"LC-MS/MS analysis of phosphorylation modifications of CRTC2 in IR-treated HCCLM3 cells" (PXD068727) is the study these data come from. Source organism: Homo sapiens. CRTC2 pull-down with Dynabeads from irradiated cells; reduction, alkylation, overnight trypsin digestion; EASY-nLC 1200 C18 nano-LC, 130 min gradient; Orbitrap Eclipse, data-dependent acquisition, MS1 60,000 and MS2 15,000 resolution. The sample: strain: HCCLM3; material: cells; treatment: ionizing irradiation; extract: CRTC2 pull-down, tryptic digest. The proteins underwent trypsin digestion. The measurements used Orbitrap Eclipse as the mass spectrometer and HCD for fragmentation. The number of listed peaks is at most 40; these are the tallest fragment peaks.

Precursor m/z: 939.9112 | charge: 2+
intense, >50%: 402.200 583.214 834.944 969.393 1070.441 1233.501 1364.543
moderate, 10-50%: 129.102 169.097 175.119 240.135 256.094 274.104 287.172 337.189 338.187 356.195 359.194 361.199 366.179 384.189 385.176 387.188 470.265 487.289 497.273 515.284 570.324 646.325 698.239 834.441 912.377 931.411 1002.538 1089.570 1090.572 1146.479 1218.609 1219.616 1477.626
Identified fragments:
175.119 y1
361.199 y2
583.214 y3
698.239 y4
912.377 y6
969.393 y7
1070.441 y8
1233.501 y9
1364.543 y10
1477.626 y11
287.172 b3
402.200 b4
515.284 b5
646.325 b6
169.097 b2-NH3
384.189 b4-H2O
385.176 b4-NH3
497.273 b5-H2O
487.289 a5
256.094 internal-GTD-H2O
274.104 internal-GTD
387.188 internal-GTDI
Candidate: KGTDIMYTGTLDC[Cysteinyl]WR, probability 90%
Mods: cysteinylation on C13 | Calculated monoisotopic mass: 1877.8110 Da | Intensity explained: 61% | Organism: Homo sapiens | Precursor neutral mass: 1877.808 Da